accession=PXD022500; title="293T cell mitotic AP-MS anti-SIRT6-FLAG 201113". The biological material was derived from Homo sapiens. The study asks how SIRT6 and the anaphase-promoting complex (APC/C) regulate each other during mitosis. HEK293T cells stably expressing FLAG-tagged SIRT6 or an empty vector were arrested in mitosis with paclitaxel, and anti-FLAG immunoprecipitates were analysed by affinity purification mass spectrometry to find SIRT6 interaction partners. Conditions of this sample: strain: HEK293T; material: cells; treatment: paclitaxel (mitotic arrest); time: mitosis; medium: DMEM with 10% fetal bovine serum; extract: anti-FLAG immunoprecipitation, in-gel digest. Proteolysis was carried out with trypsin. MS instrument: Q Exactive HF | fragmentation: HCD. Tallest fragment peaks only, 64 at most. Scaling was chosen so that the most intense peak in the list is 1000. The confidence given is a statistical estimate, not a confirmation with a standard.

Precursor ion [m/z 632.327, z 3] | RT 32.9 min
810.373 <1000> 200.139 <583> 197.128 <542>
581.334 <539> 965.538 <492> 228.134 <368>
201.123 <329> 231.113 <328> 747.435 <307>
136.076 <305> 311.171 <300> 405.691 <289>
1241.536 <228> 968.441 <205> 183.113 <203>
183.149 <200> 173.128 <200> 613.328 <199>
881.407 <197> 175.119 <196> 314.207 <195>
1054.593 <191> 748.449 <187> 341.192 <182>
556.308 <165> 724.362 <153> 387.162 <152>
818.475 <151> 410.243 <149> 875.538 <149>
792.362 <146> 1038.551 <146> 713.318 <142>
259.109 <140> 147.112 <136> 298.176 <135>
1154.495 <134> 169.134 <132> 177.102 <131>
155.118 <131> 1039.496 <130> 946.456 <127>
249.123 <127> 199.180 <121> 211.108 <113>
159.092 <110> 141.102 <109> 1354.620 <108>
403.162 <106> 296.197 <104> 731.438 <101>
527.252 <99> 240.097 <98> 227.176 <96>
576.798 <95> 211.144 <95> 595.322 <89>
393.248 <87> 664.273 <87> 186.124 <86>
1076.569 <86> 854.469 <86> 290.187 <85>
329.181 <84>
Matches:
1) NLTVILSDASAPGEGEH(+57.02)K (confidence 0.85)
PTMs: carbamidomethylation on H17; Theoretical neutral mass: 1893.9432 Da; Share of listed intensity explained: 38%; Backbone bonds with an ion: 12 of 17; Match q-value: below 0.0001; Protein: 5'-3' exoribonuclease 2 (XRN2, Q9H0D6); Location: 190-207; Measured neutral mass: 1893.959 Da; Order not shown by the fragments: N1-L2, V4-I5, D8-A9, G13-E14, G15-E16
Marked peaks: 147.112 -> y1, 200.139 -> a2, 211.108 -> b2-NH3, 228.134 -> b2, 296.197 -> internal LTV-H2O, 311.171 -> b3-H2O, 314.207 -> internal LTV, 329.181 -> b3, 341.192 -> y2, 405.691 -> y7++, 410.243 -> b4-H2O, 527.252 -> y4, 713.318 -> y6, 792.362 -> y7-H2O, 810.373 -> y7, 881.407 -> y8, 968.441 -> y9, 1154.495 -> y11, 1241.536 -> y12, 1354.620 -> y13